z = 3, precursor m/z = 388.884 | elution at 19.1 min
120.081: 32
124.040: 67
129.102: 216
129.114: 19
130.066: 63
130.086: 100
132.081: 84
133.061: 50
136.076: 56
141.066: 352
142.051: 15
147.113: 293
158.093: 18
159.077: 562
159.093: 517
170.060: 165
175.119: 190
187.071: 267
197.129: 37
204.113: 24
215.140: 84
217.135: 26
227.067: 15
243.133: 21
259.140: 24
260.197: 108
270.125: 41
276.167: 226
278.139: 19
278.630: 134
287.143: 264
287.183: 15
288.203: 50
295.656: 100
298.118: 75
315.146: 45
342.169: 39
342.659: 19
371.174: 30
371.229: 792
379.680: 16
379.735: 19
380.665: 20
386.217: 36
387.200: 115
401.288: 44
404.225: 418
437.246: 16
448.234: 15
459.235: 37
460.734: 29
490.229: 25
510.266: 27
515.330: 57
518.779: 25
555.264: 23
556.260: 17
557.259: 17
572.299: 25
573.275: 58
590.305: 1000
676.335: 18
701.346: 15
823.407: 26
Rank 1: KYDDKNIIR
Estimated confidence: strong
Alternative assignments: -
PTMs: none
Neutral mass: 1163.630 Da
Residues the ladder does not order: D4-K5
Assignments: y1 (175.119), y4 (515.330), Y immonium (136.076), y2 (288.203), y3 (401.288), y8-NH3^2 (510.266), y8^2 (518.779), R immonium (129.114), y6^2 (379.735), y1-NH3 (158.093), y7^2 (437.246)

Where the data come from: organism=Dicentrarchus labrax. Sample details: material: blood serum. The digesting enzyme was trypsin. Spectra were acquired on Orbitrap Exploris 480.